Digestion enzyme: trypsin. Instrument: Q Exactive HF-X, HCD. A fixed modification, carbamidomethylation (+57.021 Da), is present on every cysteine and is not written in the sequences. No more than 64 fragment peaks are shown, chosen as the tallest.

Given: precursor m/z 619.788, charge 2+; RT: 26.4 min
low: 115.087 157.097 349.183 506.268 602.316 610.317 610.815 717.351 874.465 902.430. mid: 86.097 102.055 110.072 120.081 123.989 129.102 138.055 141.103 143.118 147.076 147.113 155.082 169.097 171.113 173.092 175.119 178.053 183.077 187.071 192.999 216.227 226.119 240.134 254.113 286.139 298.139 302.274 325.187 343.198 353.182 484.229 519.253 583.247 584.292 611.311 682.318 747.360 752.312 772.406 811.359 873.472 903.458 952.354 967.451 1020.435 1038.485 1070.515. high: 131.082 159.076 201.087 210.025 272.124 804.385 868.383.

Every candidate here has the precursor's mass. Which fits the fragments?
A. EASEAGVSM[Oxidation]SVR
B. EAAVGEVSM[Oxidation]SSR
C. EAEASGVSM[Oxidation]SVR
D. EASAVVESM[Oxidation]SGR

B = EAAVGEVSM[Oxidation]SSR.

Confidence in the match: firm, 99%
Peak labels: 102.055 (a1), 173.092 (a2), 175.119 (y1), 183.077 (b2-18), 201.087 (b2), 254.113 (b3-18), 272.124 (b3), 286.139 (VGE internal), 349.183 (y3), 353.182 (b4-18), 484.229 (y9(2+)), 519.253 (y5-64), 583.247 (y5), 682.318 (y6), 747.360 (y7-64), 804.385 (y8-64), 811.359 (y7), 868.383 (y8), 903.458 (y9-64), 967.451 (y9), 1038.485 (y10)